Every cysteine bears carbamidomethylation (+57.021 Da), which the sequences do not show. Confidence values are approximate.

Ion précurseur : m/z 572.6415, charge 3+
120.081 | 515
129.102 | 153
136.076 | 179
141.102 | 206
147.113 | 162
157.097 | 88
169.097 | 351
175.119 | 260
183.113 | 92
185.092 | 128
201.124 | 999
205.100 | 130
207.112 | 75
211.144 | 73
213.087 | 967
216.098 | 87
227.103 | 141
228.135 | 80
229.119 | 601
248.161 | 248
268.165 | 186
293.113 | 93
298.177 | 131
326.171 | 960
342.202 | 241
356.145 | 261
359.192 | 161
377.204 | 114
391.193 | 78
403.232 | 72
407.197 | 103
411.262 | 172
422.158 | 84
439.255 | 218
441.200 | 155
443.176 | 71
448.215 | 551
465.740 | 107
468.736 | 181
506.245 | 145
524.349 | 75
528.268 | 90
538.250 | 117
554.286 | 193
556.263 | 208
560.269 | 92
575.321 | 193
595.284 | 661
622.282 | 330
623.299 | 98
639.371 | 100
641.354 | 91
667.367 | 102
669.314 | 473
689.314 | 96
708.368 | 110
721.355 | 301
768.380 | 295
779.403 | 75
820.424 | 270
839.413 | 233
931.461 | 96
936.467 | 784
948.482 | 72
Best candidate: DLLPDLLPAVYEETK (0.99)
Modified residues: none | Error: -0.1 ppm | Explained intensity: 49% | Backbone bonds with an ion: 13 of 14 | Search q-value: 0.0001 | Residues the ladder does not order: D1-L2
Annotated peaks:
  129.102 y1-18
  136.076 imm. Y
  147.113 y1
  201.124 a2
  229.119 b2
  248.161 y2
  268.165 int. PAV
  326.171 int. LPD
  342.202 b3
  359.192 y3-18
  377.204 y3
  411.262 a4
  422.158 int. YEE
  439.255 b4
  468.736 y8^2
  506.245 y4
  554.286 b5
  560.269 int. PAVYE
  639.371 a6
  667.367 b6
  669.314 y5
  689.314 int. PAVYEE
  768.380 y6
  839.413 y7
  936.467 y8

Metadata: Proteins were proteolysed with trypsin. Fragmented by HCD.